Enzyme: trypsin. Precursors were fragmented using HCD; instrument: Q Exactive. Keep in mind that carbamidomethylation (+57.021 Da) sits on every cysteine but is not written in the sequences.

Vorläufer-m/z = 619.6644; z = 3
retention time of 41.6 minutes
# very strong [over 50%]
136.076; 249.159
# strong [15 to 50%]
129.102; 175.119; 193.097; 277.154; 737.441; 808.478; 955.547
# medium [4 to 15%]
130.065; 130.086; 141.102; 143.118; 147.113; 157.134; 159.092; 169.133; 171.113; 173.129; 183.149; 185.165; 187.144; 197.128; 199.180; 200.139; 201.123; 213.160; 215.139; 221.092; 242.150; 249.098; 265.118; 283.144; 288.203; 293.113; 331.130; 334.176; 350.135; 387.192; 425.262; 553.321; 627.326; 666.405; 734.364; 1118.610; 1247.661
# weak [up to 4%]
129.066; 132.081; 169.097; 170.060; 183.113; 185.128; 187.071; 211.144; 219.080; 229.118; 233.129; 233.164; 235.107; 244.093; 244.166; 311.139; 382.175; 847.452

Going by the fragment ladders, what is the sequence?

With m/z 619.6644 and charge 3+, the precursor has a neutral mass of 1855.971 Da.

y ladder as read from the C-terminus, with water plus a proton (19.018) as the base:
y1 175.119: +156.101 = R
y2 288.203: +113.084 = L/I
y3 425.262: +137.059 = H
y4 553.321: +128.059 = Q
y5 666.405: +113.084 = L/I
y6 737.441: +71.036 = A
y7 808.478: +71.037 = A
y8 955.547: +147.069 = F
y9 1118.610: +163.063 = Y
y10 1247.661: +129.051 = E
Gap from the last y ion to MH+: 609.32 = an open gap

These singly charged ions give only part of the sequence: <gap 609.32>EYFAALQHLR. I and L are not distinguished.

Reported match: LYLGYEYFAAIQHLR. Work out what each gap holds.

LYLGY weighs 609.316, for the gap of 609.32.
Its calculated mass is 1855.962 Da, and the precursor gives 1855.971.

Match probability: 99%
Ion assignments: {"Imm-Y": 136.08, "int. LG-CO": 143.12, "int. AI-CO": 157.13, "int. LG": 171.11, "y1": 175.12, "int. AI": 185.13, "int. GY-CO": 193.10, "int. GY": 221.09, "int. IQ": 242.15, "a2": 249.16, "int. YE-CO": 265.12, "b2": 277.15, "int. YF-CO": 283.14, "y2": 288.20, "int. YE": 293.11, "int. YF": 311.14, "int. YLG": 334.18, "int. GYE": 350.14, "int. YFA": 382.18, "y3": 425.26, "y4": 553.32, "y5": 666.41, "y6": 737.44, "y7": 808.48, "y8": 955.55, "y9": 1118.61, "y10": 1247.66}